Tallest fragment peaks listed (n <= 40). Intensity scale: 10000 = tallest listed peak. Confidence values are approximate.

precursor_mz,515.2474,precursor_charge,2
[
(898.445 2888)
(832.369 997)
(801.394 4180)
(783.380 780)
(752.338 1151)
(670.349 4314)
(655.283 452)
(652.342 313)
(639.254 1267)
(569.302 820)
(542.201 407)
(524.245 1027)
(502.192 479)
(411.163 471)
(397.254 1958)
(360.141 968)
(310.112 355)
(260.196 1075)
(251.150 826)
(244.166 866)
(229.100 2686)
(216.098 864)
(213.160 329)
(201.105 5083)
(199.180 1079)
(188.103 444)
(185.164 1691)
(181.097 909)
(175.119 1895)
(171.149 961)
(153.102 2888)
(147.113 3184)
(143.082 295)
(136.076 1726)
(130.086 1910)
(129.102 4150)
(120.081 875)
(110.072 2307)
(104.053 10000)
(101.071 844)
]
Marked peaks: immonium M = 104.053; immonium H = 110.072; y1-H2O+ = 129.102; y1-NH3+ = 130.086; y1+ = 147.113; a2+ = 201.105; b2+ = 229.100; internal-HL = 251.150; y2+ = 260.196; internal-GDH = 310.112; b3+ = 360.141; y3+ = 397.254; internal-TGDH = 411.163; internal-PMTGD = 502.192; y5+ = 569.302; internal-PMTGDH = 639.254; y6-H2O+ = 652.342; y6+ = 670.349; y7-H2O+ = 783.380; y7+ = 801.394; y8+ = 898.445
Putative peptide: MPMTGDHLK - confident
Modifications: none | Molecular formula: C43H72N12O13S2 | Error: +1.9 ppm | Matched intensity: 72% | Bonds covered: 7 of 8 | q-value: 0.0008 | Protein: GH15-like domain-containing protein (PCOR1329_LOCUS67523, A0ABN9WHY2) | Residues: 186-194

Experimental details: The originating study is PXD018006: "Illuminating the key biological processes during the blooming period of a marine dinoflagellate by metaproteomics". Species of origin: Prorocentrum donghaiense. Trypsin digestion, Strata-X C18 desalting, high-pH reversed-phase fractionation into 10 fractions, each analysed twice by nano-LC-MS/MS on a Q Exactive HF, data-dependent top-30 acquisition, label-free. Experimental condition: material: cells (field phytoplankton); setting: coastal sea, dinoflagellate bloom area; extract: tryptic peptides, high-pH reversed-phase fraction. The sample was digested using trypsin. The instrument in this experiment was Q Exactive HF; ions were fragmented by HCD.